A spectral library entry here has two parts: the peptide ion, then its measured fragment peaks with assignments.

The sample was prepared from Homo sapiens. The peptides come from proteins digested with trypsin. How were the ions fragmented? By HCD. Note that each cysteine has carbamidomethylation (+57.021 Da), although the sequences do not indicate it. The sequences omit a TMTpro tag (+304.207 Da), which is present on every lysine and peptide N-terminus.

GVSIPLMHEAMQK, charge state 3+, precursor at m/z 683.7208
110.071=100% [imm H]
183.149=7% [internal IP-28]
211.144=9% [internal IP]
230.171=7%
233.180=2%
239.113=5% [internal HE-28]
241.111=4% [internal MH-28]
249.098=4% [internal HE-18]
267.108=14% [internal HE]
269.106=8% [internal MH]
305.215=6% [cleaved tag]
320.135=5% [internal HEA-18]
322.209=4%
331.214=2%
338.145=5% [internal HEA]
342.184=2% [internal PLM]
362.236=5% [b1]
379.741=12%
388.289=4%
398.149=6% [internal MHE]
433.310=3% [a2]
436.283=3%
451.248=3%
451.320=25% [y1]
461.305=12% [b2]
469.186=5% [internal MHEA]
479.243=3% [internal PLMH]
520.342=3% [a3]
524.282=9% [y6^2]
530.326=11% [b3-18]
548.336=44% [b3]
556.336=4%
561.370=3% [y2-18]
562.352=7% [y2-17]
570.332=13% [b8^2]
579.379=20% [y2]
608.285=6% [internal PLMHE]
615.415=2%
620.855=3%
633.426=17% [a4]
634.853=21% [b9^2]
643.410=16% [b4-18]
660.417=4%
661.420=99% [b4]
670.371=12% [b10^2]
679.321=5% [internal PLMHEA]
694.871=5% [y9^2]
710.419=24% [y3]
758.473=5% [b5]
781.456=37% [y4]
810.361=3%
843.562=7% [a6]
871.557=46% [b6]
892.498=4%
893.487=2%
910.499=22% [y5]
945.008=3%
947.015=2%
974.603=5% [a7]
1002.597=31% [b7]
1004.582=3%
1047.557=11% [y6]
1178.596=3% [y7]
1388.734=6% [y9]
ID confidence: 99%

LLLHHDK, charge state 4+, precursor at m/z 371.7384
110.071=97% [imm H]
120.081=2%
138.066=3%
166.061=12%
175.119=4%
178.134=5%
195.656=3%
199.180=4%
202.109=4%
223.155=9% [internal LH-28]
230.172=4%
234.124=9%
241.158=3%
247.130=6% [internal HH-28]
248.196=3%
251.150=29% [internal LH]
253.093=10% [internal HD]
258.099=10%
271.104=5%
275.125=16% [internal HH]
297.701=3%
304.214=4%
304.230=4%
305.216=76% [cleaved tag]
322.242=3%
328.151=2%
343.202=2% [y3-18^2]
346.224=2%
352.208=58% [y3^2]
361.183=3%
364.234=8% [internal LLH]
388.209=5% [internal LHH]
388.290=6%
390.152=3% [internal HHD]
390.305=36% [a1]
403.219=4%
411.733=2% [y4-18^2]
417.296=5%
418.300=100% [b1]
420.235=2%
420.737=31% [y4^2]
451.322=27% [y1]
459.761=4%
468.274=2% [y5-18^2]
473.298=2%
477.280=6% [y5^2]
492.222=3%
503.235=2% [internal LHHD]
503.389=3% [a2]
509.305=3%
531.384=23% [b2]
533.821=3% [y6^2]
541.272=2%
542.269=2%
543.270=3%
546.278=3%
548.286=2%
565.347=3%
566.348=50% [y2]
644.468=6% [b3]
680.328=2%
702.407=2%
703.407=40% [y3]
781.526=3% [b4]
ID confidence: 99%

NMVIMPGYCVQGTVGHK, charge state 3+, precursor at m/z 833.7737
110.071=23% [imm H]
120.081=5%
136.076=22% [imm Y]
155.082=14% [internal PG]
175.119=5%
195.087=4% [internal GH]
230.171=10%
232.111=6%
233.180=7%
290.150=13%
294.694=12% [y2^2]
305.215=15% [cleaved tag]
318.145=15% [internal PGY]
323.204=9% [y3^2]
325.188=6%
335.172=4%
381.729=5%
387.166=12%
388.289=9%
418.299=7%
419.259=15% [b1]
450.181=11%
451.321=56% [y1]
451.774=5% [y6^2]
478.175=15% [internal PGYC]
507.292=5% [y7-17^2]
522.304=6% [a2]
550.299=36% [b2]
566.346=5%
577.244=5% [internal PGYCV]
588.381=23% [y2]
621.372=12% [a3]
645.402=46% [y3]
649.367=70% [b3]
705.303=4% [internal PGYCVQ]
719.390=9%
736.438=5%
744.354=5%
744.472=15% [y4]
762.451=100% [b4]
780.388=5%
798.396=5%
804.422=5%
845.516=7% [y5]
865.503=6% [a5]
893.492=77% [b5]
897.466=7%
902.539=23% [y6]
919.509=5%
950.586=5%
1013.575=14% [y7-17]
1030.599=7% [y7]
1047.566=8% [b7]
1048.571=8% [b7 iso1]
1129.668=4% [y8]
1210.631=6% [b8]
1218.654=8%
1506.816=7%
1507.831=12%
1508.827=13%
1511.831=6%
1513.849=6%
1606.829=4% [y12]
1607.835=9%
ID confidence: 90%